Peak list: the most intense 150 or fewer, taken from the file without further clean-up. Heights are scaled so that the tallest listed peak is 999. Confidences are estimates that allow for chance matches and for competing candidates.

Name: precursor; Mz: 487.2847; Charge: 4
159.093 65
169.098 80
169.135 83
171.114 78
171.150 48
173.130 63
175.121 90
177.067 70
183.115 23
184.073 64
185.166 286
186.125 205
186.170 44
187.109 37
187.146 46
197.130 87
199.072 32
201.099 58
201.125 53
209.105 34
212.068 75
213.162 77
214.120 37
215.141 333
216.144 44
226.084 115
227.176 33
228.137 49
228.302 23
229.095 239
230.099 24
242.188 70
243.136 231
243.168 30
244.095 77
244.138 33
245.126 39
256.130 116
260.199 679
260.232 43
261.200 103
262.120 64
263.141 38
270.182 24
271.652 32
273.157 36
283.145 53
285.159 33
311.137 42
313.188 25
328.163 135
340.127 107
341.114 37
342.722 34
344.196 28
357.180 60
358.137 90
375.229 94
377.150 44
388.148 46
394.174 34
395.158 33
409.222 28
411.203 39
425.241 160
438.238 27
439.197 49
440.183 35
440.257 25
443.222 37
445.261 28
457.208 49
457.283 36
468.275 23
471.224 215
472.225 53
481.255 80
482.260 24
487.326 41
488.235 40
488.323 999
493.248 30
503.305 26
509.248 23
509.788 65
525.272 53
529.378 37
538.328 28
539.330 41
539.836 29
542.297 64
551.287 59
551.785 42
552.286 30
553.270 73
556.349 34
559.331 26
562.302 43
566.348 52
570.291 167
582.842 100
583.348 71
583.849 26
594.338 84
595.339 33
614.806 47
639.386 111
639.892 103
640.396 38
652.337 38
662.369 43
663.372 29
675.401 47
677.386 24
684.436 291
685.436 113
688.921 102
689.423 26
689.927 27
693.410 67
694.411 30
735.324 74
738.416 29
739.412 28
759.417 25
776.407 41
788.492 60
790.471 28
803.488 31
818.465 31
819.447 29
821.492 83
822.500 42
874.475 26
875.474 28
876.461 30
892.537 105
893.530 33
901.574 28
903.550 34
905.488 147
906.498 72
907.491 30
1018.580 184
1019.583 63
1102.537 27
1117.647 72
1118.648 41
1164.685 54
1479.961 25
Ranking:
#1 LENNVVLSK[+57.0215]AHPVLDLK (0.90)
Calculated monoisotopic mass: 1945.0997 Da; Explained intensity: 41%; Bonds covered: 12 of 16; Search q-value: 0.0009; Order not shown by the fragments: L1-E2, P12-L14, L16-K17
Matched peaks: 260.20: y2, 375.23: y3, 684.44: y6, 342.72: y6++, 821.49: y7, 892.54: y8, 539.33: y9++, 1164.69: y10, 582.84: y10++, 639.39: y11++, 688.92: y12++, 243.14: b2, 357.18: b3, 471.22: b4, 570.29: b5, 242.19: y2-H2O, 243.17: y2-NH3, 803.49: y7-H2O, 553.27: b5-NH3, 652.34: b6-NH3, 215.14: a2, 542.30: a5, 313.19: int NVV, 328.16: int NNV, 340.13: int ENN-H2O, 344.20: int SK[+57.0215]A, 358.14: int ENN, 425.24: int PVLD, 457.21: int ENNV, 457.28: int LSK[+57.0215]A, 481.26: int SK[+57.0215]AH, 538.33: int PVLDL, 216.14: a2 iso1, 244.14: b2 iso1, 261.20: y2 iso1, 472.23: b4 iso1, 482.26: int SK[+57.0215]AH iso1, 539.84: y9++ iso1, 583.35: y10++ iso1, 583.85: y10++ iso2, 639.89: y11++ iso1, 640.40: y11++ iso2, 685.44: y6 iso1, 689.42: y12++ iso1, 689.93: y12++ iso2, 822.50: y7 iso1

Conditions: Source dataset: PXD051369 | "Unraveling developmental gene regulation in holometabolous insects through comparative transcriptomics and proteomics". Organism(s): Bombyx mori. Sample conditions: material: whole animal; time: egg, freshly laid (white); stage: egg. Protease: trypsin. Mass spectrometer: Orbitrap Exploris 480. Fragmentation method: HCD.